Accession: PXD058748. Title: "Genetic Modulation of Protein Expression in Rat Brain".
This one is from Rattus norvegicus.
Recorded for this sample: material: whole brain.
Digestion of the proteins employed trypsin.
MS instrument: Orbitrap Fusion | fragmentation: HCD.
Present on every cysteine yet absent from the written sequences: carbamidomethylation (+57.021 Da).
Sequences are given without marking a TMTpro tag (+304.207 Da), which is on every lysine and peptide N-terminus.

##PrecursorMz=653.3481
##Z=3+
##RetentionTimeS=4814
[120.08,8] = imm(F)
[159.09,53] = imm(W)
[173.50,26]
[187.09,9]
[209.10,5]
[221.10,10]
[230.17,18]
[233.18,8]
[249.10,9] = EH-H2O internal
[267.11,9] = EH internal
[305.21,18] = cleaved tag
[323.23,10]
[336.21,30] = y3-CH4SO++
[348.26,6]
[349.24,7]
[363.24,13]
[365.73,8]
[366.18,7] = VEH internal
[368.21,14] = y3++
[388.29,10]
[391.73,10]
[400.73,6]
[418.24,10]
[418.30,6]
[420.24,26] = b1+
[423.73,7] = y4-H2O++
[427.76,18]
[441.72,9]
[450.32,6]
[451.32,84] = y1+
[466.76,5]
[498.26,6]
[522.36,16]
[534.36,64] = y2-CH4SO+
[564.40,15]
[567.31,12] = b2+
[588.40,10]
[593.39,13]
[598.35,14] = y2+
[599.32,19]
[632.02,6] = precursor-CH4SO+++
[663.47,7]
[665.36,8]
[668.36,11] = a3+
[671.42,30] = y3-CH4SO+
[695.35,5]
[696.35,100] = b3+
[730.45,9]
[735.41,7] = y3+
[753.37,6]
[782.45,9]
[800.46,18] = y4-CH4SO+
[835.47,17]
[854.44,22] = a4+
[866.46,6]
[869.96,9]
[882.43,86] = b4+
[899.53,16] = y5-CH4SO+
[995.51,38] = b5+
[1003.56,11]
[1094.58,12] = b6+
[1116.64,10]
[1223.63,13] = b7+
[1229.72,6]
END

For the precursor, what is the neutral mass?
1957.022 Da = 3 × (m/z − 1.00728).

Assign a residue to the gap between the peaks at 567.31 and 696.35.
The gap comes to 129.04. The residue that fits is glutamate (E), residue mass 129.04.

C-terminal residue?
The residue is lysine (K).

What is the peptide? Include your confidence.
DFEWIVEHM[Oxidation]K (0.99)
Probable co-eluting peptide: SLCLGPALIHAAK, charge 3, m/z 653.73; its peaks: y2+ 522.36, y3+ 593.39, b3+ 665.36, y4+ 730.45, b5+ 835.47, b7+ 1003.56, b8+ 1116.64, b9+ 1229.72